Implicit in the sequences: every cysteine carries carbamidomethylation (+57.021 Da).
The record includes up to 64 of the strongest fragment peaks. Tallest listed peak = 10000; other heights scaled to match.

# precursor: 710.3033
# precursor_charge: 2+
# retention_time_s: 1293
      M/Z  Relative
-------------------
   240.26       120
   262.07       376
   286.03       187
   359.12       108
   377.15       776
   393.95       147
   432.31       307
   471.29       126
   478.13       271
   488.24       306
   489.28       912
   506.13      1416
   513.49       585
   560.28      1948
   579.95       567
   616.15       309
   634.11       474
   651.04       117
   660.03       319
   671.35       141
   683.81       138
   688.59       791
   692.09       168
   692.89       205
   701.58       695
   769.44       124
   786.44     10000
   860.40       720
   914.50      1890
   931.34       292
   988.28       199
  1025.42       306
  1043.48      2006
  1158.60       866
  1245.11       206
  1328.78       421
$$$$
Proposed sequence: TCDEKPEAGPCR [secure, 99%]
PTMs: only the fixed ones | Elemental formula: C55H90N18O22S2 | Precursor error: +0.1 ppm | Explained intensity: 86% | Bonds covered: 8 of 11 | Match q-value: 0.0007 | Taxon: Nephila pilipes | Precursor neutral mass: 1418.592 Da
Peak identities: [(786.44, "y7"), (1043.48, "y9"), (560.28, "y5"), (914.50, "y8"), (506.13, "b4"), (489.28, "y4"), (1158.60, "y10"), (377.15, "b3"), (860.40, "b7"), (513.49, "y9-18^2"), (579.95, "y10^2"), (262.07, "b2"), (660.03, "y11^2"), (616.15, "b5-18"), (432.31, "y3"), (1025.42, "y9-18"), (488.24, "b4-18"), (931.34, "b8"), (478.13, "a4"), (671.35, "y6-18"), (359.12, "b3-18")]

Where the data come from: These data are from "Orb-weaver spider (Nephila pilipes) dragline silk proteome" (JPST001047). The biological material was derived from Nephila pilipes. Recorded for this sample: material: dragline silk. Cleaved with trypsin. Recorded on LTQ Orbitrap. Fragment m/z values are accurate only to about 0.5.